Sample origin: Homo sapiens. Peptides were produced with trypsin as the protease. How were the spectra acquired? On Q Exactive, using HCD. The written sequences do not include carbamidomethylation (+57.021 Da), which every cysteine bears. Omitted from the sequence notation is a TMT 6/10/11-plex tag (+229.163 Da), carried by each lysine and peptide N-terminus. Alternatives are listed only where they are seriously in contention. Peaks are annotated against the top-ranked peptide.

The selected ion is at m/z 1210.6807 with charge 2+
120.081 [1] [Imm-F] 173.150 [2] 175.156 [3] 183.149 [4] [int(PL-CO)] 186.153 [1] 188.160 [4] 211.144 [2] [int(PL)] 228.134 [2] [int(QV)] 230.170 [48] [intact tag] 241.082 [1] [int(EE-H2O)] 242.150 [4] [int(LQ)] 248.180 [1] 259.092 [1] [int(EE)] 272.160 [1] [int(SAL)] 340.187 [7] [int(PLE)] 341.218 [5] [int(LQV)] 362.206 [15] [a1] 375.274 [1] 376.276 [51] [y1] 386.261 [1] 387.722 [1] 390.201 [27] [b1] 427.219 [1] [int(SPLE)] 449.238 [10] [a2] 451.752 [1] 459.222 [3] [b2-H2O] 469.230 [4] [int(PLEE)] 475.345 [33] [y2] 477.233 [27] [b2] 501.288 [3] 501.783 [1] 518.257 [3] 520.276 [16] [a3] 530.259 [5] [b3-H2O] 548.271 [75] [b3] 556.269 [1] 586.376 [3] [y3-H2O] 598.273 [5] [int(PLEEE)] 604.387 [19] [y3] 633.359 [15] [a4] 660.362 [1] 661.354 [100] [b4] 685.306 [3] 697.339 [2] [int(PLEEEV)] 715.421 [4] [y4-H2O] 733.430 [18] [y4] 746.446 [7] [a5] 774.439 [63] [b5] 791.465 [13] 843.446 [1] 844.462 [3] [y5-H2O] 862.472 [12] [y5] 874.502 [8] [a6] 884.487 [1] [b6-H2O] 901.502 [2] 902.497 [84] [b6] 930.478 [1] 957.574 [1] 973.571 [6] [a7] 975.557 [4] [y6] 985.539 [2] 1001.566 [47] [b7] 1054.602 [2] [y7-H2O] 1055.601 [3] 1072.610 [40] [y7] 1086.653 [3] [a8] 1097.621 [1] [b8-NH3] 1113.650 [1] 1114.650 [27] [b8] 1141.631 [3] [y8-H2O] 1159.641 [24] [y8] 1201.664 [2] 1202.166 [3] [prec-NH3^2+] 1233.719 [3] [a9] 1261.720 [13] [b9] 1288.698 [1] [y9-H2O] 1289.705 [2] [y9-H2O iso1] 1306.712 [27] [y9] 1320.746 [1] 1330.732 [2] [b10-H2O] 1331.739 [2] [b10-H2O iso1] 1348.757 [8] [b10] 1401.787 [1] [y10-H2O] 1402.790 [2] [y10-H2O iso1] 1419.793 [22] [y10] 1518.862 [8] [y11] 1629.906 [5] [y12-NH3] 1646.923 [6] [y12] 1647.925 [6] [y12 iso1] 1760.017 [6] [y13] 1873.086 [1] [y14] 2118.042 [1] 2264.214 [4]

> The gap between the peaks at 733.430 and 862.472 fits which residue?
The step is 129.042; glutamate (E) has residue mass 129.043 and matches it.

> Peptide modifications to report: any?
None.

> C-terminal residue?
Lysine (K)

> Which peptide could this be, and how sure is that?
CSALLQVIFSPLEEEVK
Certainty: very high

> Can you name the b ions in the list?
b1, b2, b3, b4, b5, b6, b7, b8, b9 and b10.

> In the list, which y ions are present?
y1, y2, y3, y4, y5, y6, y7, y8, y9, y10, y11, y12, y13 and y14.

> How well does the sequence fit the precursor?
The calculated m/z equals 1210.6792; accordingly, the error equals +1.2 ppm.

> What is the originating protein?
Guanylate-binding protein 1 (GBP1, P32455), residues 407 to 423 (other genes whose proteins hold it: 1).